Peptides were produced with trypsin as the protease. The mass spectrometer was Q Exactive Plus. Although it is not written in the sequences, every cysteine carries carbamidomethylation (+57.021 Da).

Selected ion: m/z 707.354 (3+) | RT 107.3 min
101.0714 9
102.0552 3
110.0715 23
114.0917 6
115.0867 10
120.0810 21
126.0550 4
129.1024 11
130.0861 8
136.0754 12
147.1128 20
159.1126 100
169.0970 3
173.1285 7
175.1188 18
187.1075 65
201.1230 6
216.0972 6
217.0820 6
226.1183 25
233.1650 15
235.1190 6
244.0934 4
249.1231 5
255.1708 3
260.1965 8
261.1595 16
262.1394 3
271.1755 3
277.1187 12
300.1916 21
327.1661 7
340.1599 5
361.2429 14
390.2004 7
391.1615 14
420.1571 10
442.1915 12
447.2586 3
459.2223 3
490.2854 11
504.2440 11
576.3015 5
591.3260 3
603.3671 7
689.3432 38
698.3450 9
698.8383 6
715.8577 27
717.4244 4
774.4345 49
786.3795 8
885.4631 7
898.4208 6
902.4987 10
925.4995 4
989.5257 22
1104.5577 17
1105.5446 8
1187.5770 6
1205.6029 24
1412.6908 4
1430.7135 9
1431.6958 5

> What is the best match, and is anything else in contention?
1. SVIFENPQTDSQGNLETIK (firm)

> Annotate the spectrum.
101.07 (imm. Q), 102.06 (imm. E), 120.08 (imm. F), 129.10 (y1-H2O), 130.09 (y1-NH3), 147.11 (y1), 159.11 (a2), 169.10 (b2-H2O), 187.11 (b2), 216.10 (internal-SQ), 217.08 (internal-TD), 226.12 (internal-PQ), 233.17 (internal-IF-CO), 244.09 (internal-EN), 249.12 (internal-FE-CO), 260.20 (y2), 261.16 (internal-IF), 277.12 (internal-FE), 300.19 (b3), 327.17 (internal-PQT), 340.16 (internal-NPQ), 361.24 (y3), 390.20 (internal-IFE), 391.16 (internal-FEN), 442.19 (internal-PQTD), 447.26 (b4), 490.29 (y4), 504.24 (internal-IFEN), 576.30 (b5), 603.37 (y5), 715.86 (y13^2), 774.43 (y7), 885.46 (y8-NH3), 898.42 (b8-NH3), 902.50 (y8), 989.53 (y9), 1104.56 (y10), 1187.58 (y11-H2O), 1205.60 (y11), 1412.69 (y13-H2O), 1430.71 (y13)

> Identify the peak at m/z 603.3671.
m/z 603.3671 = y5; the last 5 residues (LETIK), charge 1+.

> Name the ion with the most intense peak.
m/z: 159.1126 | Ion: a2 | Description: the first 2 residues (SV), charge 1+, minus CO